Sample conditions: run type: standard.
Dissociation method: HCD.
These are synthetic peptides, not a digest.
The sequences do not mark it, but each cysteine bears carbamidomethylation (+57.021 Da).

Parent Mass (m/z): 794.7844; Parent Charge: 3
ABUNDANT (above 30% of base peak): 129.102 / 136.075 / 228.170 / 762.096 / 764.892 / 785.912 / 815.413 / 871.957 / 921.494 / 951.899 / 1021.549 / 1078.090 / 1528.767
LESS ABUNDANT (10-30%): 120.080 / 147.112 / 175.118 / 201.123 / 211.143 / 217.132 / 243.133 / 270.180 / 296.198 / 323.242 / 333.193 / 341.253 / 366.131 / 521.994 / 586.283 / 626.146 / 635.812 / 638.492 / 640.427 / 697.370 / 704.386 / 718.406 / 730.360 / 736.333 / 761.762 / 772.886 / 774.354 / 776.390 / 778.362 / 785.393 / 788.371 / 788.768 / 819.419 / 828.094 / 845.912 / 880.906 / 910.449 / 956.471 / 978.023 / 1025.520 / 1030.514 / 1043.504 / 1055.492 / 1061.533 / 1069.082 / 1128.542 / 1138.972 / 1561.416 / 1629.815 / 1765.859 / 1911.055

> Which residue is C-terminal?
Lysine, i.e. K.

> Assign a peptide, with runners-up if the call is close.
VKLSIVLTPQFLSHDQSQLTK (confidence 99%)

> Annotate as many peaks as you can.
120.08: imm F | 129.10: y1-H2O | 147.11: y1 | 201.12: int LS | 211.14: b2-NH3 | 228.17: b2 | 323.24: b3-H2O | 341.25: b3 | 640.43: b6 | 704.39: y6 | 761.76: y20³⁺ | 762.10: y20³⁺+i | 764.89: y13²⁺ | 788.77: prec-H2O³⁺ | 815.41: y14²⁺ | 819.42: y7 | 871.96: y15²⁺ | 921.49: y16²⁺ | 956.47: y8 | 978.02: y17²⁺ | 1021.55: y18²⁺ | 1025.52: y9-H2O | 1043.50: y9 | 1069.08: y19-H2O²⁺ | 1078.09: y19²⁺ | 1528.77: y13 | 1629.82: y14